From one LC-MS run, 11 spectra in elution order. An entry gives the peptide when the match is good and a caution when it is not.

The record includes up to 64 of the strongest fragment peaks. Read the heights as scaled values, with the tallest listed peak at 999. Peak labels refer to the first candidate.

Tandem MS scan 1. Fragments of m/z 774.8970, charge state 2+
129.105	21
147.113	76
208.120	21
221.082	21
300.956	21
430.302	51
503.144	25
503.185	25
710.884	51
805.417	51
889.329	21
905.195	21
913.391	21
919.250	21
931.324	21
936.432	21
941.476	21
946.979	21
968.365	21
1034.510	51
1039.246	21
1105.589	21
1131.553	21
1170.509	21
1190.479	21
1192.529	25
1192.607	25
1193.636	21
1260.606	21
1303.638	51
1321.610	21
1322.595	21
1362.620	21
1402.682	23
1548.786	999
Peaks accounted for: 147.113: y(1)+ | 1034.510: y(11)+ | 1321.610: y(14)+ | 1131.553: b(12)+ | 1260.606: b(13)+ | 1402.682: b(15)+ | 1548.786: precursor+
First choice: KVESAQTATAGSEAAK
Conf.: probable
Cleavages seen: 5 of 15

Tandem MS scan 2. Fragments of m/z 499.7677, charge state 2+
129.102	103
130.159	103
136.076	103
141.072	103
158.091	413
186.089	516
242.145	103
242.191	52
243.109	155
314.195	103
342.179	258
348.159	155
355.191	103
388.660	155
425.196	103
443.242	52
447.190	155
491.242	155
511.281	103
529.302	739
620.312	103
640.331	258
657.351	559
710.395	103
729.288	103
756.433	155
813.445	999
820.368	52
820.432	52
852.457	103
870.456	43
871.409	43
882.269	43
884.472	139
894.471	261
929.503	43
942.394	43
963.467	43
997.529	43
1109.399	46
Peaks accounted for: 529.302: y(5)+ | 657.351: y(6)+ | 756.433: y(7)+ | 813.445: y(8)+ | 884.472: y(9)+ | 186.089: b(2)+ | 243.109: b(3)+ | 342.179: b(4)+ | 129.102: y(1)-H2O+ | 511.281: y(5)-H2O+ | 640.331: y(6)-NH3+ | 158.091: a(2)+
First choice: NAGVQPGDIK
Conf.: confident
Cleavages seen: 5 of 9

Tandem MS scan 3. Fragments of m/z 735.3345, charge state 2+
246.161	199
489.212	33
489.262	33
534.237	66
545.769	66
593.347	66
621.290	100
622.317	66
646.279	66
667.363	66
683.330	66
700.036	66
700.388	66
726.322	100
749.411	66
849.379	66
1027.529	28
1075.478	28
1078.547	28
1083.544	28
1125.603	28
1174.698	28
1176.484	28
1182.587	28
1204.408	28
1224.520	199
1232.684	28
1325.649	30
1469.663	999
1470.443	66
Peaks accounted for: 246.161: y(2)+ | 621.290: y(5)+ | 545.769: y(9)++ | 849.379: b(7)+ | 1224.520: b(10)+ | 726.322: precursor-H2O++ | 1469.663: precursor+
First choice: YTDTPRDPYDAR
Conf.: probable
Cleavages seen: 3 of 11

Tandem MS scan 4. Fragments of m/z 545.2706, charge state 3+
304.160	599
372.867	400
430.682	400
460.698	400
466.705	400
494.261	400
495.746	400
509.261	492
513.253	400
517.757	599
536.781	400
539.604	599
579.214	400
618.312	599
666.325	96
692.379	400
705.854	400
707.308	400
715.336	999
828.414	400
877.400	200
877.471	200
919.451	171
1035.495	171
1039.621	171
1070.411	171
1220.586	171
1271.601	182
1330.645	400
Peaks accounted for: 304.160: y(2)+ | 579.214: y(4)+ | 707.308: y(5)+ | 919.451: y(7)+ | 517.757: y(8)++ | 715.336: b(7)+ | 828.414: b(8)+ | 1330.645: b(12)+
First choice: RAVSADDIVKC(cam)DER
Conf.: probable
Cleavages seen: 6 of 13

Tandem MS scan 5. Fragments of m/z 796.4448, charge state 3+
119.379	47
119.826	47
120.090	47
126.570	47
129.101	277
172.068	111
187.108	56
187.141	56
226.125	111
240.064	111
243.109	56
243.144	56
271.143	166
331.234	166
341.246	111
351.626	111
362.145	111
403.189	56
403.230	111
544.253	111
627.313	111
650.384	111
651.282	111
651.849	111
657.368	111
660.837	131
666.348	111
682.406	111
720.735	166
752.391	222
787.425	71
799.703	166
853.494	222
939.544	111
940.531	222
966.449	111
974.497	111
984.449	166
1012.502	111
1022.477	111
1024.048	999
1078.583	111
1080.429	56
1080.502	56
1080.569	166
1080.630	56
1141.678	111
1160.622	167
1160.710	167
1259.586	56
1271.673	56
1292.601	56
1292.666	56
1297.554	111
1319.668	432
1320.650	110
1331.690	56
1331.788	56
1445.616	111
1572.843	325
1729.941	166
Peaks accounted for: 657.368: y(6)+ | 1024.048: y(18)++ | 1080.569: y(19)++ | 1331.788: b(12)+ | 1078.583: b(19)++
First choice: KVIPAHLLDDKTVYHIQPSGR
Conf.: probable
Cleavages seen: 5 of 20

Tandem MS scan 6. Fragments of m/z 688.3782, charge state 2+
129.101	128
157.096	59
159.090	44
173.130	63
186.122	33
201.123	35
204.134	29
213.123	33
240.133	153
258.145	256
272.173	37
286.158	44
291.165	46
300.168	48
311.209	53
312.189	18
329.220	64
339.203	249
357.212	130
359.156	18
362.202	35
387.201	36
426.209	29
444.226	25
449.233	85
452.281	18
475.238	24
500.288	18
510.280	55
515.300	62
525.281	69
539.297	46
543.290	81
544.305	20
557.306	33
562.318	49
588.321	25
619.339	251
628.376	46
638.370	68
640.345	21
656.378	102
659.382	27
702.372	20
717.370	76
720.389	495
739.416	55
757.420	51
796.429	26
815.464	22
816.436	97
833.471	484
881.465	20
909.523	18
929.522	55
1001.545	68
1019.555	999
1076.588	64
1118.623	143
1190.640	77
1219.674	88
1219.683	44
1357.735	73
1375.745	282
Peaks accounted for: 204.134: y(2)+ | 291.165: y(3)+ | 362.202: y(4)+ | 449.233: y(5)+ | 562.318: y(6)+ | 619.339: y(7)+ | 720.389: y(8)+ | 833.471: y(9)+ | 1019.555: y(10)+ | 510.280: y(10)++ | 1118.623: y(11)+ | 1219.674: y(12)+ | 157.096: b(2)+ | 258.145: b(3)+ | 357.212: b(4)+ | 543.290: b(5)+ | 656.378: b(6)+ | 757.420: b(7)+ | 544.305: y(6)-H2O+ | 702.372: y(8)-H2O+ | 815.464: y(9)-H2O+ | 816.436: y(9)-NH3+ | 1001.545: y(10)-H2O+ | 240.133: b(3)-H2O+ | 339.203: b(4)-H2O+ | 525.281: b(5)-H2O+ | 638.370: b(6)-H2O+ | 739.416: b(7)-H2O+ | 796.429: b(8)-H2O+ | 909.523: b(9)-H2O+ | 129.101: a(2)+ | 329.220: a(4)+ | 515.300: a(5)+ | 628.376: a(6)+ | 173.130: VT-CO internal | 201.123: VT internal | 387.201: TVW internal | 500.288: TVWL internal | 159.090: immonium W
First choice: GVTVWLTGLSASGK
Conf.: probable
Cleavages seen: 11 of 13
Probable co-eluting peptide: GKNFLVELWNR [z=2] - 186.122: b(2)+ | 300.168: b(3)+ | 475.238: y(3)+ | 588.321: y(4)+ | 659.382: b(6)+ | 717.370: y(5)+ | 929.522: y(7)+ | 1076.588: y(8)+

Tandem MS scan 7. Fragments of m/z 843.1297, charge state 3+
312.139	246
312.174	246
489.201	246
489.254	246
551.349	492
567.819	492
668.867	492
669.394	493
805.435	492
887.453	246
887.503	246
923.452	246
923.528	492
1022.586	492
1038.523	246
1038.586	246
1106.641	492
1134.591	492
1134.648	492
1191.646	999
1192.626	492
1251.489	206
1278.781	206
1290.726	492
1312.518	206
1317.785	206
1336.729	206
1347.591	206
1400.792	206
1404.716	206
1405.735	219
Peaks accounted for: 567.819: y(10)++ | 1191.646: y(11)+ | 1290.726: y(12)+ | 551.349: b(5)+ | 923.528: b(9)+ | 1022.586: b(10)+ | 1336.729: b(13)+
First choice: IPQLVESGVVTNVGPIFADTNKTK
Conf.: probable
Cleavages seen: 6 of 23

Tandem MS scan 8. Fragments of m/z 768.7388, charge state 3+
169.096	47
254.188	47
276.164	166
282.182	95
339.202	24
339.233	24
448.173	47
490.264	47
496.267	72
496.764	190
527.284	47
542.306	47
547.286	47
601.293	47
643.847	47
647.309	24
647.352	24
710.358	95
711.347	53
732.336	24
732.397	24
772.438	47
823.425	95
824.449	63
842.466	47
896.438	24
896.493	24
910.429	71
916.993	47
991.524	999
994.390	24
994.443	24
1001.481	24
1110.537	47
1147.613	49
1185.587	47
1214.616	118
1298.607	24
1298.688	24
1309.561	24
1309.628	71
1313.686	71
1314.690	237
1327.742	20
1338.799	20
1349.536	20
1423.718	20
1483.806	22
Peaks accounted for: 276.164: y(2)+ | 490.264: y(4)+ | 547.286: y(5)+ | 710.358: y(6)+ | 823.425: y(7)+ | 991.524: y(9)+ | 496.267: y(9)++ | 1147.613: y(11)+ | 1214.616: b(11)+ | 1313.686: b(12)+ | 732.397: b(14)-H2O++ | 169.096: PA internal | 282.182: PAI internal
First choice: SSLGQWLKEQGVPAIYGVDTR
Conf.: probable
Cleavages seen: 8 of 20

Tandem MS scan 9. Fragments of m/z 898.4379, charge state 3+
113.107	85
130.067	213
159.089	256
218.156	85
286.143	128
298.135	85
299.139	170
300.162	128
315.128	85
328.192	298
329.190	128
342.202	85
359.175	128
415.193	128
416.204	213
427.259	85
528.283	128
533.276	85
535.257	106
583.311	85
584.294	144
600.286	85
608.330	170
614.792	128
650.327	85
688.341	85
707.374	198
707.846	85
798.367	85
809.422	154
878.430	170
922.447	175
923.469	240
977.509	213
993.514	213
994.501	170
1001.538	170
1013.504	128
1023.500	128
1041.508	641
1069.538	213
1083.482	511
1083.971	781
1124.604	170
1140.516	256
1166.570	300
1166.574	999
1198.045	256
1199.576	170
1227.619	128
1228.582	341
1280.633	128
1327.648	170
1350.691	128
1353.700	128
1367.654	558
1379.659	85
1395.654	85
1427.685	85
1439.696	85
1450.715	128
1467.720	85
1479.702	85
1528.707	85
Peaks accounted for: 608.330: y(6)+ | 922.447: y(9)+ | 1069.538: y(10)+ | 1166.574: y(11)+ | 1280.633: y(12)+ | 1367.654: y(13)+ | 342.202: b(3)+ | 707.374: b(6)+ | 878.430: b(8)+ | 1041.508: b(9)+ | 1023.500: b(9)-H2O+ | 1395.654: b(12)-H2O+ | 1013.504: a(9)+ | 315.128: NEA internal
First choice: VELIHDGNYWVSNPFNEAFTAAAK
Conf.: probable
Cleavages seen: 10 of 23

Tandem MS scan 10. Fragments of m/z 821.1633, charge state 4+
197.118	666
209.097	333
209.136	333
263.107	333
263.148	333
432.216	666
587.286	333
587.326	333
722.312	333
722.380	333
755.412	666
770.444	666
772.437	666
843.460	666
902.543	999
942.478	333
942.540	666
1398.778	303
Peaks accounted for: 432.216: y(3)+ | 772.437: y(6)+ | 843.460: y(7)+ | 942.540: y(8)+ | 755.412: y(6)-NH3+
First choice: LSVFAGPHLDQEPPSELTEEYVAQLVQER
Conf.: possible

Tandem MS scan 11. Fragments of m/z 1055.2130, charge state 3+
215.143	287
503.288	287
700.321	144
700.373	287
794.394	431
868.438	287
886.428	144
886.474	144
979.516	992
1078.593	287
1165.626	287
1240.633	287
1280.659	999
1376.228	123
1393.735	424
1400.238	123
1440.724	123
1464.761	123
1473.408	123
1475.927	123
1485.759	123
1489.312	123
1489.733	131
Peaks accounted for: 503.288: y(4)+ | 979.516: y(8)+ | 1078.593: y(9)+ | 1165.626: y(10)+ | 1280.659: y(11)+ | 1393.735: y(12)+ | 1464.761: y(13)+ | 1376.228: y(26)++ | 215.143: b(2)+ | 700.321: b(14)-NH3++
First choice: ITPTPGHGPEISNDLIGALDSVFSELQLSR
Conf.: probable
Cleavages seen: 9 of 29

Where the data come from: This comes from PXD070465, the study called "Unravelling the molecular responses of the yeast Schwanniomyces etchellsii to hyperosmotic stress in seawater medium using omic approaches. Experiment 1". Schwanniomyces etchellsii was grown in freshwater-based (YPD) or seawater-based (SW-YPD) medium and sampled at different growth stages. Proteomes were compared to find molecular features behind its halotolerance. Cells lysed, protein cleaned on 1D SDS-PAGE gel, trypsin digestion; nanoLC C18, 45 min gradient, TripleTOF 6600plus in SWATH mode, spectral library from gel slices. Sample details: organism: Schwanniomyces etchellsii; strain: CECT 11406; material: yeast cells. Proteolytic enzyme: trypsin. Instrument for these spectra: TripleTOF 6600+.